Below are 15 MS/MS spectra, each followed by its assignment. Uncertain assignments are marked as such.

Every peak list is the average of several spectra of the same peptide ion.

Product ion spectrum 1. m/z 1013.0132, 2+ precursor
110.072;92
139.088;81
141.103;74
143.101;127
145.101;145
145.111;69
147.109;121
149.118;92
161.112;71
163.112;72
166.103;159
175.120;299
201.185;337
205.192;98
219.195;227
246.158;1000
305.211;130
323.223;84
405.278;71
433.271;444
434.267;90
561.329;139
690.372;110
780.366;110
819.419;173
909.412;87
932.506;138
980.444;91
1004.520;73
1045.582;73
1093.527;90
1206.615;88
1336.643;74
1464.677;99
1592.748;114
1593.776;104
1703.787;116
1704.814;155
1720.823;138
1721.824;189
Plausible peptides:
1) [+304.2054]-QQEELLAEFNASDAR: almost certain, 99%
Modifications: an iTRAQ 8-plex tag on the N-terminus
Calculated mass: 2024.0118 Da
Protein: Ribosomal RNA small subunit methyltransferase B (rsmB, P36929)
Annotation: 175.120 y1, 246.158 y2, 305.211 cleaved tag, 405.278 a1, 433.271 b1, 434.267 b1 isotope, 561.329 b2, 690.372 b3, 780.366 y7, 819.419 b4, 909.412 y8, 932.506 b5, 980.444 y9, 1004.520 precursor-NH3++, 1045.582 b6, 1093.527 y10, 1206.615 y11, 1464.677 y13, 1592.748 y14, 1593.776 y14 isotope

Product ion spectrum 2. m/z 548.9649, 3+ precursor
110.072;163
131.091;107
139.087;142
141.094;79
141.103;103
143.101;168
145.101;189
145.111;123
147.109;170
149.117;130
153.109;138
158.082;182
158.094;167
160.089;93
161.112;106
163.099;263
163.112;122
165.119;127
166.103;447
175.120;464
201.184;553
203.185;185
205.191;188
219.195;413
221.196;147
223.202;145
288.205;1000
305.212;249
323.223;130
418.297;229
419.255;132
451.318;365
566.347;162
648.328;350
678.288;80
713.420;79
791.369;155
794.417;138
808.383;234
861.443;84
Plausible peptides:
1) [+304.2054]-NNDVNAFDK[+304.2054]: highly likely, 90%
Modifications: an iTRAQ 8-plex tag on the N-terminus and an iTRAQ 8-plex tag on K9
Calculated mass: 1643.8729 Da
Protein: Acyl-coenzyme A dehydrogenase (fadE, Q47146)
Annotation: 305.212 cleaved tag, 419.255 b1, 451.318 y1, 566.347 y2, 648.328 b3, 713.420 y3, 861.443 b5

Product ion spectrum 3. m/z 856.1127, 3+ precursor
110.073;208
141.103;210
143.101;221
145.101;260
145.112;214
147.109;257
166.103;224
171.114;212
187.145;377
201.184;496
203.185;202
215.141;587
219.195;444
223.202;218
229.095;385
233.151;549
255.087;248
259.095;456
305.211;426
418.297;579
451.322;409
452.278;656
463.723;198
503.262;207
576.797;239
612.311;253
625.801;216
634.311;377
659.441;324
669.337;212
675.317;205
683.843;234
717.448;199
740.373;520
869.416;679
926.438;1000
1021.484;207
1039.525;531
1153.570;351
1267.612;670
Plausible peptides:
1) [+304.2054]-LGIAIC[+57.0215]TVDGQLFQAGDAQER: highly likely, 90%
Modifications: an iTRAQ 8-plex tag on the N-terminus and carbamidomethylation on C6
Calculated mass: 2565.3164 Da
Protein: Glutaminase 2 (glsA2, P0A6W0)
Annotation: 305.211 cleaved tag, 418.297 b1, 503.262 y4, 659.441 b4, 675.317 y6, 1021.484 y9

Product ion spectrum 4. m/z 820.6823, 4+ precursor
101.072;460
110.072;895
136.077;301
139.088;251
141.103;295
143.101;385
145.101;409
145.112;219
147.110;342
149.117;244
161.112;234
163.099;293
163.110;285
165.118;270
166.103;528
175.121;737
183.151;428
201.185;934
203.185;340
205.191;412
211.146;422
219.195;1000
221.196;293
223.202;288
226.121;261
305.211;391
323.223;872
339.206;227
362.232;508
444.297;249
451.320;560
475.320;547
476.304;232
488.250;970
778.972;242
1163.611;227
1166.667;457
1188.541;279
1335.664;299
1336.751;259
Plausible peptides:
1) [+304.2054]-K[+304.2054]LVGHNVSMIFQEPQSC[+57.0215]LDPSER: about even, 60%
2) another sequence or form: about even, 40%
Annotation: 101.072 imm(Q), 110.072 imm(H), 175.121 y1, 305.211 cleaved tag, 475.320 b3++, 488.250 y4, 778.972 b9-H2O++, 1188.541 y10

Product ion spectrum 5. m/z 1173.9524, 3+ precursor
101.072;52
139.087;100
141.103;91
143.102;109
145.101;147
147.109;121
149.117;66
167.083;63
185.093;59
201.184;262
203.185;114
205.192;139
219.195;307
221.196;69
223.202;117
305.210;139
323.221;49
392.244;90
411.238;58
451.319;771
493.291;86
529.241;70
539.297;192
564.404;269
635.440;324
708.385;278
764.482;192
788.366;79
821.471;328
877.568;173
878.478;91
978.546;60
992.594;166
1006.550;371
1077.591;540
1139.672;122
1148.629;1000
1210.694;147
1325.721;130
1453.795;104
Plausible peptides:
1) [+304.2054]-STSQLGQAAPSFGGTTGTLQDAFDLEALK[+304.2054]: almost certain, 99%
Modifications: an iTRAQ 8-plex tag on the N-terminus and an iTRAQ 8-plex tag on K29
Calculated mass: 3518.8354 Da
Protein: Aspartate-semialdehyde dehydrogenase (asd, P0A9Q9)
Annotation: 101.072 imm(Q), 167.083 internal PS-H2O, 185.093 internal PS, 305.210 cleaved tag, 392.244 b1, 451.319 y1, 493.291 b2, 564.404 y2, 635.440 y3, 708.385 b4, 764.482 y4, 821.471 b5, 877.568 y5, 878.478 b6, 978.546 a7, 992.594 y6, 1006.550 b7, 1077.591 b8, 1139.672 y7, 1148.629 b9, 1210.694 y8, 1325.721 y9, 1453.795 y10

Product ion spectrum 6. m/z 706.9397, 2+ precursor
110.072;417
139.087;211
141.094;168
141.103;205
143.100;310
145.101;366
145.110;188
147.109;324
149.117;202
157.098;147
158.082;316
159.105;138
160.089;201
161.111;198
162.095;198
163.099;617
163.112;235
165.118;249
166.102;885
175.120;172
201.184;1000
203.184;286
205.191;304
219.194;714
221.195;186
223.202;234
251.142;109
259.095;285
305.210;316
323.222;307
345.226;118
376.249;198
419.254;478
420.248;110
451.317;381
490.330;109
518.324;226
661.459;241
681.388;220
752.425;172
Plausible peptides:
1) [+304.2054]-NVYAPLK[+304.2054]: almost certain, 99%
Modifications: an iTRAQ 8-plex tag on the N-terminus and an iTRAQ 8-plex tag on K7
Calculated mass: 1411.8649 Da
Protein: Chromosome partition protein MukF (mukF, P60293)
Annotation: 305.210 cleaved tag, 419.254 b1, 451.317 y1, 490.330 a2, 518.324 b2, 661.459 y3, 681.388 b3, 752.425 b4

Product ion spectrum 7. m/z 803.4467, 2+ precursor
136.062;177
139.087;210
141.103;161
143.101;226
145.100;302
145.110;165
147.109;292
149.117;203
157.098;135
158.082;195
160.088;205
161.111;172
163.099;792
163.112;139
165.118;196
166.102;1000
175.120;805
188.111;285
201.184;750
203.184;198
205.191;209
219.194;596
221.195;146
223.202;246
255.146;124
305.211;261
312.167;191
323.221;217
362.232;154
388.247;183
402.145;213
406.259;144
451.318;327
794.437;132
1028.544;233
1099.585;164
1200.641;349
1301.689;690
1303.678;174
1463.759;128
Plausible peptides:
1) [+304.2054]-TTAGGVATGSGLGPR: highly likely, 90%
Modifications: an iTRAQ 8-plex tag on the N-terminus
Calculated mass: 1604.8789 Da
Protein: Adenylosuccinate synthetase (purA, P0A7D4)
Annotation: 175.120 y1, 255.146 y2-NH3, 305.211 cleaved tag, 312.167 y3-NH3, 406.259 b1, 794.437 precursor-H2O++, 1028.544 y12, 1099.585 y13, 1200.641 y14

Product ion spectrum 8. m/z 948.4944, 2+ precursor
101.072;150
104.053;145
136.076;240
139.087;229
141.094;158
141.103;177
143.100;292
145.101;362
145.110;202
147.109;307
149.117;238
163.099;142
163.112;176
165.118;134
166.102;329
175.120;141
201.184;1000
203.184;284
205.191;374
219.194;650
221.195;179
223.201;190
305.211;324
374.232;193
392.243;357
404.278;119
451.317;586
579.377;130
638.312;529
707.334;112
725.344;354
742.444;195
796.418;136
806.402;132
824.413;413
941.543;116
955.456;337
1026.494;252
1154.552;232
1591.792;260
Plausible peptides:
1) [+304.2054]-SMDSVMAQYQK[+304.2054]: almost certain, 99%
Modifications: an iTRAQ 8-plex tag on the N-terminus and an iTRAQ 8-plex tag on K11
Calculated mass: 1894.9742 Da
Protein: Uridine kinase (udk, P0A8F4)
Annotation: 101.072 imm(Q), 104.053 imm(M), 136.076 imm(Y), 305.211 cleaved tag, 392.243 b1, 451.317 y1, 579.377 y2, 638.312 b3, 707.334 b4-H2O, 725.344 b4, 742.444 y3, 796.418 a5, 806.402 b5-H2O, 824.413 b5, 941.543 y5, 955.456 b6, 1026.494 b7, 1154.552 b8

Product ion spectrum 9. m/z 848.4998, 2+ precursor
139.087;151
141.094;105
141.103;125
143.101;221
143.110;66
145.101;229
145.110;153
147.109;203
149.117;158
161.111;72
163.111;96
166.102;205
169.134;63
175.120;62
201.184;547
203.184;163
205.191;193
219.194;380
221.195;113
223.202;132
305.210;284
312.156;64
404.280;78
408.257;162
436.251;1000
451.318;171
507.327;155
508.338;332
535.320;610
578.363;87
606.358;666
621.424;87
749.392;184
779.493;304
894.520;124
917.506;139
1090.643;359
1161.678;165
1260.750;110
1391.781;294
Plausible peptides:
1) [+304.2054]-MVAPVDGTIGK[+304.2054]: almost certain, 99%
Modifications: an iTRAQ 8-plex tag on the N-terminus and an iTRAQ 8-plex tag on K11
Calculated mass: 1694.9851 Da
Protein: PTS system glucose-specific EIIA component (crr, P69783)
Annotation: 305.210 cleaved tag, 312.156 internal PVD, 408.257 a1, 436.251 b1, 451.318 y1, 507.327 a2, 508.338 y2, 535.320 b2, 578.363 a3, 606.358 b3, 621.424 y3, 779.493 y5, 894.520 y6, 917.506 b6, 1090.643 y8, 1161.678 y9, 1260.750 y10

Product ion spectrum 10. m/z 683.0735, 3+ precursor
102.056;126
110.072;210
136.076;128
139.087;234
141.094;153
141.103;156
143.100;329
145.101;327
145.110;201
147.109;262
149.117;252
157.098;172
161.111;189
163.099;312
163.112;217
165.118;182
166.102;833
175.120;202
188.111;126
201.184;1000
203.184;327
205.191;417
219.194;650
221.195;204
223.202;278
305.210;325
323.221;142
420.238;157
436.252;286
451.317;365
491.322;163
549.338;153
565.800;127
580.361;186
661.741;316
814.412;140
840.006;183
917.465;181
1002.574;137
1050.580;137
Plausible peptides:
1) [+304.2054]-MLK[+304.2054]PEM[+15.9949]IEK[+304.2054]: highly likely, 90%
Modifications: an iTRAQ 8-plex tag on the N-terminus, an iTRAQ 8-plex tag on K3, oxidation on M6 and an iTRAQ 8-plex tag on K9
Calculated mass: 2046.1985 Da
Protein: Bacterial non-heme ferritin (ftnA, P0A998)
Annotation: 102.056 imm(E), 305.210 cleaved tag, 436.252 b1, 451.317 y1, 491.322 b3++, 549.338 b2, 580.361 y2, 661.741 precursor-CH4SO+++, 1002.574 y6-CH4SO

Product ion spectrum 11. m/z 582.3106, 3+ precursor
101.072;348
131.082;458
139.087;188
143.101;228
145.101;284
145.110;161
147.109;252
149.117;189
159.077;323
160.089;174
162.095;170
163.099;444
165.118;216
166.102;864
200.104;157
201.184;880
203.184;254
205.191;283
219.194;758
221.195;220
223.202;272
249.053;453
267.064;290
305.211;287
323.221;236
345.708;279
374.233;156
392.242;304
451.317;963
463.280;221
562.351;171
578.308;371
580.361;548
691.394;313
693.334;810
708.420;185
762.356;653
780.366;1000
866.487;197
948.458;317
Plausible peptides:
1) [+304.2054]-SADDSVSAQEK[+304.2054]: almost certain, 99%
Modifications: an iTRAQ 8-plex tag on the N-terminus and an iTRAQ 8-plex tag on K11
Calculated mass: 1743.9100 Da
Protein: Translation initiation factor IF-2 (infB, P0A705)
Annotation: 101.072 imm(Q), 131.082 internal SA-CO, 159.077 internal SA, 200.104 internal AQ, 305.211 cleaved tag, 345.708 y3-H2O++, 392.242 b1, 451.317 y1, 463.280 b2, 562.351 y2-H2O, 578.308 b3, 580.361 y2, 691.394 y3-NH3, 693.334 b4, 708.420 y3, 762.356 b5-H2O, 780.366 b5, 866.487 y5, 948.458 b7-H2O

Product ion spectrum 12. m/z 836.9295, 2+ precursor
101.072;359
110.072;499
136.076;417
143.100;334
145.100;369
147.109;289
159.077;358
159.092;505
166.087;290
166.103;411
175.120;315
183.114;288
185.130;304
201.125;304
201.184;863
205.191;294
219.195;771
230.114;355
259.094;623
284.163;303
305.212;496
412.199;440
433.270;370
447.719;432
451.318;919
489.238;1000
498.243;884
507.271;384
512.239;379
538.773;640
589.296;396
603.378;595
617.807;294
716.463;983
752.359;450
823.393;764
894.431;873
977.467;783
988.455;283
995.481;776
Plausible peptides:
1) [+304.2054]-SDMGGAATVTGALAF: highly likely, 90%
Modifications: an iTRAQ 8-plex tag on the N-terminus
Calculated mass: 1671.8445 Da
Protein: Peptidase B (pepB, P37095)
Annotation: 166.087 y1, 230.114 internal TGA, 305.212 cleaved tag, 507.271 b2, 752.359 b5, 823.393 b6, 894.431 b7, 977.467 b8-H2O, 995.481 b8

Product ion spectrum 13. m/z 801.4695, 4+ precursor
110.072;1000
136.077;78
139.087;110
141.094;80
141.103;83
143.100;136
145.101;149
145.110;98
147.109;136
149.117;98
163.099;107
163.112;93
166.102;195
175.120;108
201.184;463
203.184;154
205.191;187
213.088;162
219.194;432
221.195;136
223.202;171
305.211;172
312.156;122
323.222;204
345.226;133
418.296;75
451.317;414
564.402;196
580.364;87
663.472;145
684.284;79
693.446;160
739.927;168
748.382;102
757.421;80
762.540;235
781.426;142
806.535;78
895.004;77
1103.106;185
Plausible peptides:
1) [+304.2054]-NVDDALK[+304.2054]NPNVTSVEHVVVLK[+304.2054]: highly likely, 90%
Modifications: an iTRAQ 8-plex tag on the N-terminus, an iTRAQ 8-plex tag on K7 and an iTRAQ 8-plex tag on K21
Calculated mass: 3201.8489 Da
Protein: Acetyl-coenzyme A synthetase (acs, P27550)
Annotation: 110.072 imm(H), 305.211 cleaved tag, 451.317 y1, 564.402 y2, 663.472 y3, 739.927 b8++, 748.382 b4, 762.540 y4, 781.426 b16+++, 895.004 b11++, 1103.106 b15++

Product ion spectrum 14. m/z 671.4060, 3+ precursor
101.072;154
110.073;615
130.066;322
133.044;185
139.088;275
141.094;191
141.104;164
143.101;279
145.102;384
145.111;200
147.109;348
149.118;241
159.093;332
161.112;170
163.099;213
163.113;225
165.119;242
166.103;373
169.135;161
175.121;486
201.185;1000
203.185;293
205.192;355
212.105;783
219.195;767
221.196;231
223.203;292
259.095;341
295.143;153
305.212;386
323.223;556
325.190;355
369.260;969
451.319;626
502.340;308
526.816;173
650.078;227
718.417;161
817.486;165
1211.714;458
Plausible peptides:
1) [+304.2054]-K[+304.2054]PTM[+15.9949]LVTDLTLR: highly likely, 90%
Modifications: an iTRAQ 8-plex tag on the N-terminus, an iTRAQ 8-plex tag on K1 and oxidation on M4
Calculated mass: 2011.1961 Da
Protein: Catalase-peroxidase (katG, P13029)
Annotation: 175.121 y1, 305.212 cleaved tag, 369.260 b1++, 502.340 y4, 650.078 precursor-CH4SO+++, 718.417 y6, 817.486 y7, 1211.714 y11-CH4SO

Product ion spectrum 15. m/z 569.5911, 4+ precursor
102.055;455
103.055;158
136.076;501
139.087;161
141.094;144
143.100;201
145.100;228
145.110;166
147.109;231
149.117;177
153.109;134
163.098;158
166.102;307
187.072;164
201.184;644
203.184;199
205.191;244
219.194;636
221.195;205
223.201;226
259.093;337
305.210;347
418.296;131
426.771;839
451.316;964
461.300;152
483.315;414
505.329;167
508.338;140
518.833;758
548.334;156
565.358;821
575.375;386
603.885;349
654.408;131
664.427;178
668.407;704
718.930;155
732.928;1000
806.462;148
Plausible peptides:
1) [+304.2054]-K[+304.2054]DIALGEEFVNK[+304.2054]: almost certain, 99%
Modifications: an iTRAQ 8-plex tag on the N-terminus, an iTRAQ 8-plex tag on K1 and an iTRAQ 8-plex tag on K12
Calculated mass: 2274.3352 Da
Protein: Malate dehydrogenase (mdh, P61889)
Annotation: 102.055 imm(E), 187.072 internal GE, 259.093 internal EE, 305.210 cleaved tag, 426.771 b2++, 451.316 y1, 483.315 b3++, 518.833 b4++, 548.334 y2-NH3, 565.358 y2, 575.375 b5++, 603.885 b6++, 664.427 y3, 668.407 b7++, 732.928 b8++, 806.462 b9++

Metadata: The biological source of the sample is Escherichia coli. The peptide ions were fragmented by HCD.